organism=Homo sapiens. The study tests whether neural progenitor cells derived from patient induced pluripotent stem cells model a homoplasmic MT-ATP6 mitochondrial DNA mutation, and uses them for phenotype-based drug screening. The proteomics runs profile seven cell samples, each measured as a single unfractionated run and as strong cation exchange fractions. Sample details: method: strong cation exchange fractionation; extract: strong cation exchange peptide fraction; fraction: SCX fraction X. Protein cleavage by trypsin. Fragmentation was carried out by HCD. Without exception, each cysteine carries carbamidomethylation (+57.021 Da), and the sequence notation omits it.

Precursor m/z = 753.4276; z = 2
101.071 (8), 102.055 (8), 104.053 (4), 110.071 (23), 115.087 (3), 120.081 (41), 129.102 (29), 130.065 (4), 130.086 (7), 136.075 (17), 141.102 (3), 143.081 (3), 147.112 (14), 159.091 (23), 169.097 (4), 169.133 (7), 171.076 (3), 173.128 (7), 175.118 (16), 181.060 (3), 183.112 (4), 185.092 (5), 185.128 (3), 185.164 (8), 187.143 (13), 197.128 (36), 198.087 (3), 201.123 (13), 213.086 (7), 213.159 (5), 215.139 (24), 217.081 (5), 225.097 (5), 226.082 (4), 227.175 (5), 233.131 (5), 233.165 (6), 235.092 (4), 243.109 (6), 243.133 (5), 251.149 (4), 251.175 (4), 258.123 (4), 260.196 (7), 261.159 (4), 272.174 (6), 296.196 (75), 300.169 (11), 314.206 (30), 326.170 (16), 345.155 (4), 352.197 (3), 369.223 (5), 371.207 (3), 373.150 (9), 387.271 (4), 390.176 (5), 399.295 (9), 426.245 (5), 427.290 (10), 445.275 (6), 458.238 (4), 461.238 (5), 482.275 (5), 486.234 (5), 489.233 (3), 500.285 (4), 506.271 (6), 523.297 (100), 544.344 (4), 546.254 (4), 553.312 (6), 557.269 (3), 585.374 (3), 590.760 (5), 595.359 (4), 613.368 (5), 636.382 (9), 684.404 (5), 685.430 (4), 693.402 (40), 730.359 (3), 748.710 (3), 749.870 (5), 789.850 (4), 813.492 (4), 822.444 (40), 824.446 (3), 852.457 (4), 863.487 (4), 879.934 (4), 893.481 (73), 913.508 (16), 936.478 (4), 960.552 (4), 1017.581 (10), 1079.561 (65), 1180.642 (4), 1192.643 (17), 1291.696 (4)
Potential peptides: {"LTVLWAEGLPGPPR": 0.99}
Modifications: none | Chemical formula: C71H112N18O18 | Monoisotopic mass: 1504.8402 Da | Bonds covered: 12 of 13 | Protein match: Immunoglobulin superfamily DCC subclass member 3 (IGDCC3, Q8IVU1) | Residues: 415-428 | Taxon: Homo sapiens | Neutral mass: 1504.841 Da
Fragment matches: {"E immonium": 102.055, "W immonium": 159.091, "internal TV-CO": 173.128, "y1": 175.118, "internal TV-H2O": 183.112, "internal VL-CO": 185.164, "a2": 187.143, "b2-H2O": 197.128, "internal TV": 201.123, "internal VL": 213.159, "b2": 215.139, "internal WA": 258.123, "y2": 272.174, "b3-H2O": 296.196, "internal LW": 300.169, "b3": 314.206, "y3-NH3": 352.197, "y3": 369.223, "internal LWA": 371.207, "a4": 399.295, "y4": 426.245, "b4": 427.290, "internal TVLW": 500.285, "y5-NH3": 506.271, "y5": 523.297, "a5": 585.374, "b5-H2O": 595.359, "b5": 613.368, "y6": 636.382, "b6": 684.404, "y7": 693.402, "y8": 822.444, "b8-H2O": 852.457, "y9": 893.481, "y10": 1079.561, "y11": 1192.643}